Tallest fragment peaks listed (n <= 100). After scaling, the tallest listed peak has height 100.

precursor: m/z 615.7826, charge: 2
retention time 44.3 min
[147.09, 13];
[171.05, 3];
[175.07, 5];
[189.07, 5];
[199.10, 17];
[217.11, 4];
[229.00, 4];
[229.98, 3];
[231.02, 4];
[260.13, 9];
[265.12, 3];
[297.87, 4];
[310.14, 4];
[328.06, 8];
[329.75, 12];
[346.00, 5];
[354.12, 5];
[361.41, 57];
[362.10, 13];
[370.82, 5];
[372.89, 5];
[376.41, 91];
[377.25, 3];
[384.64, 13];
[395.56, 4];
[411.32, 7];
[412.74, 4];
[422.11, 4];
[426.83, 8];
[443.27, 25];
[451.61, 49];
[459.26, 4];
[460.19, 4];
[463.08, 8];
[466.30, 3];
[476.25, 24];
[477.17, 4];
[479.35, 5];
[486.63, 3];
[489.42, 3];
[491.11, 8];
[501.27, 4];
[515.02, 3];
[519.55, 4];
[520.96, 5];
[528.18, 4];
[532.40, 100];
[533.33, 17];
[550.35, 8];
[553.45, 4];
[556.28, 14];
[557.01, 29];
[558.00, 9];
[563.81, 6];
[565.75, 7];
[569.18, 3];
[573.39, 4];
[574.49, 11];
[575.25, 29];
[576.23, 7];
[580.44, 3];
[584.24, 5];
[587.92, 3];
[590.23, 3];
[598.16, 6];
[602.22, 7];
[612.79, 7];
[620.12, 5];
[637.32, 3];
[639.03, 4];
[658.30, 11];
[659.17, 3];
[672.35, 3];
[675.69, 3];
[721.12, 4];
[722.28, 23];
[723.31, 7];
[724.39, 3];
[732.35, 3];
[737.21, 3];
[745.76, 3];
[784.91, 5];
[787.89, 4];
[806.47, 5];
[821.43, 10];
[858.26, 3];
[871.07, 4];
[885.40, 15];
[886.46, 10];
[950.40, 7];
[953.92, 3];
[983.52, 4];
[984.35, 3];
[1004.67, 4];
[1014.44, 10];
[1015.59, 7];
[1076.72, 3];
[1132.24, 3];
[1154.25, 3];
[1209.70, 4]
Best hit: ESEYM[Oxidation]VDTIK (confidence 99%)
Theoretical neutral mass: 1229.5486 Da
Explained intensity: 31%
Bonds covered: 7 of 9
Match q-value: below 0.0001
Source protein: Amidinotransferase (HMPREF0389_01354, D6GTB6)
Species: Filifactor alocis
Measured neutral mass: 1229.551 Da
Fragment assignments: 147.09: y1, 189.07: a2, 199.10: b2-H2O, 217.11: b2, 260.13: y2, 328.06: b3-H2O, 346.00: b3, 361.41: y3 or y6^2+, 443.27: y7^2+, 459.26: y4-NH3, 476.25: y4, 477.17: y4 M+1, 491.11: b4-H2O, 575.25: y5, 576.23: y5 M+1, 722.28: y6, 723.31: y6 M+1, 737.21: b6-H2O, 885.40: y7, 886.46: y7 M+1, 1014.44: y8, 1015.59: y8 M+1

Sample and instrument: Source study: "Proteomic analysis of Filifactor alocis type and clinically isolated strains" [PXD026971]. Sample: Filifactor alocis. Conditions of this sample: material: cells; medium: fastidious anaerobe agar; time: 3 days; extract: tryptic digest (PreOmics iST). Digested with trypsin. Precursors were fragmented using HCD; instrument: Orbitrap Fusion. Fragments were measured at unit resolution, so match them within 0.5 m/z.